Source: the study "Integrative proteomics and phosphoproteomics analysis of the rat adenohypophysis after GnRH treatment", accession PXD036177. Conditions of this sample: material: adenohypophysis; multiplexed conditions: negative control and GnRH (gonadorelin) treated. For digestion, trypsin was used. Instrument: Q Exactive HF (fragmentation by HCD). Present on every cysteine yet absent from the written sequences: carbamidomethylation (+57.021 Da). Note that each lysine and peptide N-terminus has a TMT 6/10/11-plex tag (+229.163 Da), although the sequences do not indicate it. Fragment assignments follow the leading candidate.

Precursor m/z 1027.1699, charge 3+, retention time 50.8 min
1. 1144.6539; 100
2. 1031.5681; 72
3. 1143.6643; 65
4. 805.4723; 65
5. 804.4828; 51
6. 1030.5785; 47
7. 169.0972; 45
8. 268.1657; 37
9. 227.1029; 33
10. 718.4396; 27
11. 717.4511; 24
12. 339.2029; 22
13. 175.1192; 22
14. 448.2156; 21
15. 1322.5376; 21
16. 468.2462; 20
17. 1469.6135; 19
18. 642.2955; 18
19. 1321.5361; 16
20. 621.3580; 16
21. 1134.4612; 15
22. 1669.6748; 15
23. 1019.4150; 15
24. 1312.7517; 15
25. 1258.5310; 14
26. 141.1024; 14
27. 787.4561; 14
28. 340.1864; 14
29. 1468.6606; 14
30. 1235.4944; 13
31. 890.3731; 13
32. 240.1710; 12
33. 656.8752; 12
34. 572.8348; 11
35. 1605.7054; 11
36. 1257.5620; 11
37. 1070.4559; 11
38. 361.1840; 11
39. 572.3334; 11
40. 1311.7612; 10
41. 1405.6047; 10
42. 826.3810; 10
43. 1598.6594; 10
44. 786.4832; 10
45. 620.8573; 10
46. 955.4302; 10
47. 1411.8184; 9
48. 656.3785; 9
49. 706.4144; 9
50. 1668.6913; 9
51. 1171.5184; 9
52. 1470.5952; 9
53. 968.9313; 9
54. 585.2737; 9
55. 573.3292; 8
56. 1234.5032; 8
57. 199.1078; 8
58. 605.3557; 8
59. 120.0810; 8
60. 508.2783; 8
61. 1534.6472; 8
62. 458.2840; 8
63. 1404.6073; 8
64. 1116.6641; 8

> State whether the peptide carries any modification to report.
Yes; deamidation on N17 and oxidation on M20.

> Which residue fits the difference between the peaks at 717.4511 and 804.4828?
The peaks are 87.0317 apart, matching serine (S) with residue mass 87.0320.

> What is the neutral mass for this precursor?
That works out to 3078.488 Da: (m/z − 1.00728) × 3.

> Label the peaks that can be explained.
{"120.0810": "imm(F)", "175.1192": "y1", "268.1657": "internal-PAV", "339.2029": "internal-PAVA", "340.1864": "internal-PEL", "361.1840": "y3", "448.2156": "y4", "468.2462": "internal-PAVAE", "508.2783": "internal-PELPA", "585.2737": "y5", "642.2955": "y6", "717.4511": "b4", "786.4832": "b5-H2O", "787.4561": "b5-NH3", "804.4828": "b5", "826.3810": "y8-CH4SO", "890.3731": "y8", "955.4302": "y9-CH4SO", "968.9313": "y18++", "1019.4150": "y9", "1030.5785": "b7", "1070.4559": "y10-CH4SO", "1134.4612": "y10", "1143.6643": "b8", "1235.4944": "y11", "1258.5310": "y12-CH4SO", "1311.7612": "b10", "1322.5376": "y12", "1405.6047": "y13-CH4SO", "1469.6135": "y13", "1534.6472": "y14-CH4SO", "1598.6594": "y14", "1669.6748": "y15"}

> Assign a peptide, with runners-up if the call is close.
LNFLSPELPAVAEFSTN[+0.9840]ETM[+15.9949]GHSADR (0.98)

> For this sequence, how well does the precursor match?
Error in ppm: +2.3 (calculated m/z 1027.1675).

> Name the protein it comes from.
Trifunctional enzyme subunit beta, mitochondrial (Hadhb, Q60587), residues 205 to 230.

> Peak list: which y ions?
y1, y3, y4, y5, y6, y8, y9, y10, y11, y12, y13, y14, y15 and y18.

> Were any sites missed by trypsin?
No, none.